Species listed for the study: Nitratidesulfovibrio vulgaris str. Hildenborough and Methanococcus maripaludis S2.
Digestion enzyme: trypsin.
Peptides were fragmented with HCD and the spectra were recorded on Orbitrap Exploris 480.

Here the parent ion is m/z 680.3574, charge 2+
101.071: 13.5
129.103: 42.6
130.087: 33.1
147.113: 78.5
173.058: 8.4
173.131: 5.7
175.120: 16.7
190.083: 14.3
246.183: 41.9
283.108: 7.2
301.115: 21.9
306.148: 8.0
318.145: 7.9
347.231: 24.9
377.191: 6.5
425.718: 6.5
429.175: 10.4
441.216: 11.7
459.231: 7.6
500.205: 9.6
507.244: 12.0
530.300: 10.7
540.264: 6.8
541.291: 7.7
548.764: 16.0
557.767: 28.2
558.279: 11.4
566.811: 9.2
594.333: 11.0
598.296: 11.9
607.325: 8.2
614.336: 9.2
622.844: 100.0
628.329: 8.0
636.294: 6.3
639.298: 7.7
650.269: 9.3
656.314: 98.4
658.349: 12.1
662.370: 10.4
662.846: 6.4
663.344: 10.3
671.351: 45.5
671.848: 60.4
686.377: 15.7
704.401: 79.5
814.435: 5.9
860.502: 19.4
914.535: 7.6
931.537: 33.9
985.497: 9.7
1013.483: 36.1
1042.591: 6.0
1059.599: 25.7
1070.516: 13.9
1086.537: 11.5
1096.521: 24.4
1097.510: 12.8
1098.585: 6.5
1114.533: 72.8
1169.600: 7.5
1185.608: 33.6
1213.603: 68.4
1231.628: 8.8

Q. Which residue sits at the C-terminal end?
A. Residue: lysine (K).

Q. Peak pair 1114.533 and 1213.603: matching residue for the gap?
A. A gap of 99.070 fits valine (V), residue mass 99.068.

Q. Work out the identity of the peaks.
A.
mz,ion
101.071,Q immonium
129.103,y1-H2O
130.087,y1-NH3
147.113,y1
173.058,b2
246.183,y2
283.108,b3-H2O
301.115,b3
347.231,y3
377.191,b7++
425.718,b8++
429.175,b4
507.244,b9++
530.300,y9++
548.764,b10-H2O++
557.767,b10++
594.333,y10++
598.296,b11-H2O++
614.336,y11-NH3++
622.844,y11++
656.314,b6
671.351,precursor-H2O++
671.848,precursor-NH3++
704.401,y6
860.502,y7
931.537,y8
1013.483,b9
1059.599,y9
1086.537,a10
1096.521,b10-H2O
1097.510,b10-NH3
1114.533,b10
1185.608,a11
1213.603,b11

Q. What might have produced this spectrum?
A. DGQQARPPYTVK (high)